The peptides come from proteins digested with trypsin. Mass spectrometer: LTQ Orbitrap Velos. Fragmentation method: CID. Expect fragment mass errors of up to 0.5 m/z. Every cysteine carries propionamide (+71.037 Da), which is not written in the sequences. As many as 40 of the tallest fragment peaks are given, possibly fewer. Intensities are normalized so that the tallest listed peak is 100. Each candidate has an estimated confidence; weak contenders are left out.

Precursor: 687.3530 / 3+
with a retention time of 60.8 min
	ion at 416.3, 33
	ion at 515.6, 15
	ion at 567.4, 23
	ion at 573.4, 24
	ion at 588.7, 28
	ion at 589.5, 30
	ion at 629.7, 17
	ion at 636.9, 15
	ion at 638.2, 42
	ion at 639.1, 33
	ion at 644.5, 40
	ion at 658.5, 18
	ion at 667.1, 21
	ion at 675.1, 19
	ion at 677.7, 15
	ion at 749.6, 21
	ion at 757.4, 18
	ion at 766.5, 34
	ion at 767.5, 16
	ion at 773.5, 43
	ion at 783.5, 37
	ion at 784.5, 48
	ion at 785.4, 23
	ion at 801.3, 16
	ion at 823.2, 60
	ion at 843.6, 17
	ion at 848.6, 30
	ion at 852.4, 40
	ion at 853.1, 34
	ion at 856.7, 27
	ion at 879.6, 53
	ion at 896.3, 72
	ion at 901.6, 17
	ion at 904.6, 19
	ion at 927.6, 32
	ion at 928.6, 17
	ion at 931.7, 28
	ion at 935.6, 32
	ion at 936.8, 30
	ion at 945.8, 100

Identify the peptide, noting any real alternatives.
AVVSPSSEGITQMDEILQR, 90%

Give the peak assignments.
416.3 [y3], 658.5 [y5], 773.5 [y6], 904.6 [y7], 567.4 [y9(2+)], 852.4 [y15(2+)], 896.3 [y16(2+)], 945.8 [y17(2+)], 757.4 [b8], 927.6 [b10], 644.5 [b13(2+)], 766.5 [b15(2+)], 823.2 [b16(2+)], 879.6 [b17(2+)], 843.6 [y15-H2O(2+)], 928.6 [b10 13C]